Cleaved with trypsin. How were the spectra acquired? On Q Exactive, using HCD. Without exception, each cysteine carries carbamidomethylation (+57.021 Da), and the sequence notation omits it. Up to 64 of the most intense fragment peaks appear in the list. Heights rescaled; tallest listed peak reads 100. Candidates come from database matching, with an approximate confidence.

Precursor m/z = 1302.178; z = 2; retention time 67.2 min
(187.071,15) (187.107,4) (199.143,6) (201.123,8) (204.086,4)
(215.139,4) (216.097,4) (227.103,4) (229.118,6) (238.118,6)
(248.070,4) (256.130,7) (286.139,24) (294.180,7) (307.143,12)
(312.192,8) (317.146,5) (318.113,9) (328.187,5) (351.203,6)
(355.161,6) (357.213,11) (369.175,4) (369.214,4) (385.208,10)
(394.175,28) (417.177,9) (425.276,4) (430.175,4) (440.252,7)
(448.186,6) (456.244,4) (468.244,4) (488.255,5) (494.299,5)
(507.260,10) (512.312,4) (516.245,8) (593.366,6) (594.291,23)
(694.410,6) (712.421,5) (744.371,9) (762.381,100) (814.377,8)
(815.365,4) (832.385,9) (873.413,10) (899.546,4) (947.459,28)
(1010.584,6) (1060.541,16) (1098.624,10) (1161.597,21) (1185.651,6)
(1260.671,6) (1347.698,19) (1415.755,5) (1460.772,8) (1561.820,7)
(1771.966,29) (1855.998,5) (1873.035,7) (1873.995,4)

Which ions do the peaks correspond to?
307.143  y2
394.175  y3
507.260  y4
594.291  y5
762.381  y7
947.459  y9
1060.541  y10
1161.597  y11
1260.671  y12
1347.698  y13
1460.772  y14
1561.820  y15
1771.966  y17
1873.035  y18
832.385  b8
744.371  y7-H2O
873.413  y8-NH3
1855.998  y18-NH3
814.377  b8-H2O
815.365  b8-NH3
187.107  internal SV
199.143  internal VV
201.123  internal LS
215.139  internal LT
238.118  internal PAS-H2O
248.070  internal SC
256.130  internal PAS
294.180  internal TPL-H2O
312.192  internal TPL
369.214  internal PASI
425.276  internal PLTL
440.252  internal QTPL
448.186  internal SISC
456.244  internal PASIS
512.312  internal PLTLS

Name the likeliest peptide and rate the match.
GDVVMTQTPLTLSVTIGQPASISCK
Conf.: 0.99

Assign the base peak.
For m/z 762.381, the assignment is y7: the last 7 residues (PASISCK), charge 1+.

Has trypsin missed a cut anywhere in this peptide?
None were missed.

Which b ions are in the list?
b8.

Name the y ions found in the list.
y2, y3, y4, y5, y7, y9, y10, y11, y12, y13, y14, y15, y17 and y18.